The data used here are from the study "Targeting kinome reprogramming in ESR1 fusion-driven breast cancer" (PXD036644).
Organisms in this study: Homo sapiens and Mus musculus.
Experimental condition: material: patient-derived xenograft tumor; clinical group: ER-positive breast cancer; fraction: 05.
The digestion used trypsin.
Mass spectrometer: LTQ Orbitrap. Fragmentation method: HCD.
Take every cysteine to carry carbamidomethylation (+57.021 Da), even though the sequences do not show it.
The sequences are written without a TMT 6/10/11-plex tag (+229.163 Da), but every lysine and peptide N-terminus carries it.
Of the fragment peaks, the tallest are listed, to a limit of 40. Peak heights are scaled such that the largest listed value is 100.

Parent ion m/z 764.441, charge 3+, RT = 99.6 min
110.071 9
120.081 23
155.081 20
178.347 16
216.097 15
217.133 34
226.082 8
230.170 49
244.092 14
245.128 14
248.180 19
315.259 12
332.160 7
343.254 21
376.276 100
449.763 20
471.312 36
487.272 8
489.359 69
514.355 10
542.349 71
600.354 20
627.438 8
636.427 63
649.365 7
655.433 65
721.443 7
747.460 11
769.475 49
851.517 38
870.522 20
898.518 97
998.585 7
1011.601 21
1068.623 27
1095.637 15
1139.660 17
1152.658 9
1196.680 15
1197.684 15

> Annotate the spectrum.
- 376.276: y(1)
- 489.359: y(2)
- 636.427: y(3)
- 851.517: y(5)
- 998.585: y(6)
- 1095.637: y(7)
- 1152.658: y(8)
- 343.254: b(1)
- 471.312: b(2)
- 542.349: b(3)
- 655.433: b(4)
- 769.475: b(5)
- 898.518: b(6)
- 1011.601: b(7)
- 1068.623: b(8)
- 1139.660: b(9)
- 1196.680: b(10)
- 747.460: y(4)-NH3
- 315.259: a(1)
- 514.355: a(3)
- 627.438: a(4)
- 870.522: a(6)
- 155.081: int(GP)
- 216.097: int(SQ)
- 217.133: int(PF-CO)
- 226.082: int(NE-H2O)
- 244.092: int(NE)
- 245.128: int(PF)
- 332.160: int(PFS)
- 120.081: imm(F)
- 230.170: cleaved tag
- 1197.684: b(10) 13C

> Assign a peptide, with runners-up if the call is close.
IQAINEIGAGPFSQFIK
Conf.: 0.99
Other contenders: none close

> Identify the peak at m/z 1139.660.
The peak at m/z 1139.660 comes from b(9), that is, the first 9 residues (IQAINEIGA), charge 1+.

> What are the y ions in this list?
y1, y2, y3, y5, y6, y7 and y8.